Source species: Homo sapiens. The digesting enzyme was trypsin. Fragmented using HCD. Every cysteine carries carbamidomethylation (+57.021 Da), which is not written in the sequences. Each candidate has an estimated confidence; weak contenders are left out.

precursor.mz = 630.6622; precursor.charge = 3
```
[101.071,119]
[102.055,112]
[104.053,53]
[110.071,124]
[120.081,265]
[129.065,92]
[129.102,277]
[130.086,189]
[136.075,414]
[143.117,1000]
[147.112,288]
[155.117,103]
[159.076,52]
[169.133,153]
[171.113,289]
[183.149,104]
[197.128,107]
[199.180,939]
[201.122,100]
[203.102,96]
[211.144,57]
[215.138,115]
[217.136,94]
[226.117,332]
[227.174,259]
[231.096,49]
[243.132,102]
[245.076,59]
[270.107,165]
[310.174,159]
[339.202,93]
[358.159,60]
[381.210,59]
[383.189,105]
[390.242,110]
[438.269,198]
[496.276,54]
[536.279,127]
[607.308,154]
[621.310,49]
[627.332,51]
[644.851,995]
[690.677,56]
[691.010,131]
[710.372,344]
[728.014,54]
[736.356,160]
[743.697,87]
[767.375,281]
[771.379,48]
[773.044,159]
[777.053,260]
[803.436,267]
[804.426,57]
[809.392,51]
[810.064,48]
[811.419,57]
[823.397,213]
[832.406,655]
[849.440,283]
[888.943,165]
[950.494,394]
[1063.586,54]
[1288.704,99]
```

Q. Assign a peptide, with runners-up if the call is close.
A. LLEDMPQIFGEQVSRK
Estimated confidence: almost certain

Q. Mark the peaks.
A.
147.11: y1
390.24: y3
803.44: y7
950.49: y8
1063.59: y9
1288.70: y11
644.85: y11^2
710.37: y12^2
832.41: y14^2
888.94: y15^2
227.17: b2
129.10: y1-H2O
130.09: y1-NH3
823.40: y14-H2O^2
199.18: a2
215.14: internal-LE-CO
226.12: internal-PQ
243.13: internal-LE
245.08: internal-ED
339.20: internal-PQI
358.16: internal-LED
101.07: immonium Q
102.06: immonium E
104.05: immonium M
120.08: immonium F

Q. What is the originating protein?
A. BTB/POZ domain-containing protein KCTD14 (KCTD14, Q9BQ13), residues 121 to 136.

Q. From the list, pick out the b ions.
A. b2.

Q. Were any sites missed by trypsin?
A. 1 (after R15).

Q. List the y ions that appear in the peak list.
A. y1, y3, y7, y8, y9, y11, y12, y14 and y15.